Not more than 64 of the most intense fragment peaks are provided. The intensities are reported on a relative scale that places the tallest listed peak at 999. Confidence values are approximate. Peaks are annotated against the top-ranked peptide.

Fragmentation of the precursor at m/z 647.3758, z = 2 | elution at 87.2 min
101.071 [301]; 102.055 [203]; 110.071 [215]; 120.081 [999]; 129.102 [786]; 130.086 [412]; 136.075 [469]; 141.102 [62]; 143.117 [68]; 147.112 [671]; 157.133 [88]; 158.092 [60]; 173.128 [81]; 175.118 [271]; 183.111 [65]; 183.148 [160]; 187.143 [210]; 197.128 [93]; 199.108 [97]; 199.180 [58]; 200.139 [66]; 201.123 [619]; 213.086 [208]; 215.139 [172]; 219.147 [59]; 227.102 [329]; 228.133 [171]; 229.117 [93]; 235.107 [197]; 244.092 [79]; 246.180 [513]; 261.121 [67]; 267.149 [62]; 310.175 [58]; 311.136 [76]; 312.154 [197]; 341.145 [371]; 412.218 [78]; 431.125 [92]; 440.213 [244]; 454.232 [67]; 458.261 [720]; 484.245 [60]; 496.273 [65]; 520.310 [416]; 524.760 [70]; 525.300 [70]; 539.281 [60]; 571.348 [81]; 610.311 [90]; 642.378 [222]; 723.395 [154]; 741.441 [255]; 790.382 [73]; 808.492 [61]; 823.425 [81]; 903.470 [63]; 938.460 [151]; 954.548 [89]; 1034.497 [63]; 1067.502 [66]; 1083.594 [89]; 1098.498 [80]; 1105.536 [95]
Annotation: y1 (147.112), y2 (246.180), y4 (458.261), y5 (571.348), y6 (642.378), y7 (741.441), y9 (954.548), y10 (1083.594), b4 (454.232), b7 (723.395), y1-H2O (129.102), y1-NH3 (130.086), a2 (183.148), internal PDV (312.154), internal PEN (341.145), internal PENV (440.213), internal PENVV (539.281), Imm-E (102.055)
Top candidate: LPENVVAIPDVK (prob. 0.99)
Modifications: none | Formula: C59H100N14O18 | Bond coverage: 9 of 11 | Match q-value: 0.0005 | Order not fixed by the main ion series: L1-P2, P9-D10

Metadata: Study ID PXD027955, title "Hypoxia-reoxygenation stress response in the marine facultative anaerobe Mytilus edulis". Sample species: Mytilus edulis. The sample: material: digestive gland mitochondria; extract: phosphoprotein enrichment; treatment: normoxic control. Enzyme used for proteolysis: trypsin. These spectra were measured on Q Exactive.